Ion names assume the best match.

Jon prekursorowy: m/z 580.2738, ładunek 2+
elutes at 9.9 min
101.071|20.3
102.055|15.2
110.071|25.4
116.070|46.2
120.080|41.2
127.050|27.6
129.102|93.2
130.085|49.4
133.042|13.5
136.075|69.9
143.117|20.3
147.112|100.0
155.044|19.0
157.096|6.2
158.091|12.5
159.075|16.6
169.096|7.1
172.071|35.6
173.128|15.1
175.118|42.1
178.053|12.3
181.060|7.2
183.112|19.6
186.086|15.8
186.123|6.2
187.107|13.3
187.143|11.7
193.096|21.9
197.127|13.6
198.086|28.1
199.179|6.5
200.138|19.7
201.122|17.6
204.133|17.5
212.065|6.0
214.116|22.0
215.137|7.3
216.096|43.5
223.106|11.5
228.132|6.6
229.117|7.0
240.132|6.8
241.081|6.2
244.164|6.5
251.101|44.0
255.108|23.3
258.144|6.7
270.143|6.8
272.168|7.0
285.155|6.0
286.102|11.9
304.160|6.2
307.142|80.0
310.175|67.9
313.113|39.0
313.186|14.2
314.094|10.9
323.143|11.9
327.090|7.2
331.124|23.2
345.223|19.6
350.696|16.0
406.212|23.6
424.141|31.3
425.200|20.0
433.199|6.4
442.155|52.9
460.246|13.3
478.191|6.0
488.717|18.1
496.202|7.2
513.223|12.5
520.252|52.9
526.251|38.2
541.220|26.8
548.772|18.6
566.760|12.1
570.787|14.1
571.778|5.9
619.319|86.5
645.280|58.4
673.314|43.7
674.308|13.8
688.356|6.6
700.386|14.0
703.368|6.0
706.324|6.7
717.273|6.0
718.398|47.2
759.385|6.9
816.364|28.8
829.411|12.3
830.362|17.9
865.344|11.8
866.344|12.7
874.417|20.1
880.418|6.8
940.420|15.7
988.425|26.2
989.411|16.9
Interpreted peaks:
mz,ion
101.071,immonium Q
129.102,y1-H2O
130.085,y1-NH3
133.042,immonium C(cam)
147.112,y1
286.102,a3
307.142,y2
313.113,int(DSQ-H2O)
313.186,int(VVN)
314.094,b3
331.124,int(DSQ)
406.212,y3
424.141,b4-H2O
442.155,b4
520.252,y4
541.220,b5
619.319,y5
718.398,y6
829.411,y7-NH3
Possible identities:
1. (pyro)-QDSQVVNVC(cam)K [firm, 99%]
PTMs: cyclisation to pyroglutamate on the N-terminus and carbamidomethylation on C9
Error: -0.8 ppm
Cleavages seen: 7 of 9
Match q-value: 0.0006
Observed mass: 1158.533 Da

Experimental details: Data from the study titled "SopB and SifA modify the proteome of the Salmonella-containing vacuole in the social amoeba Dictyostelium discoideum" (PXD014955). Species listed for the study: Dictyostelium discoideum and Salmonella enterica subsp. enterica serovar Typhimurium str. 14028S. The study asks how the Salmonella Typhimurium effectors SopB and SifA remodel the Salmonella-containing vacuole in the amoeba Dictyostelium discoideum. Fractions enriched in the vacuoles were isolated from amoebae infected with wild-type, sopB or sifA bacteria and analysed by gel-fractionated shotgun proteomics. Sample conditions: fraction: gel slice 4. Protein cleavage by trypsin. Acquisition details: instrument Q Exactive, fragmentation HCD.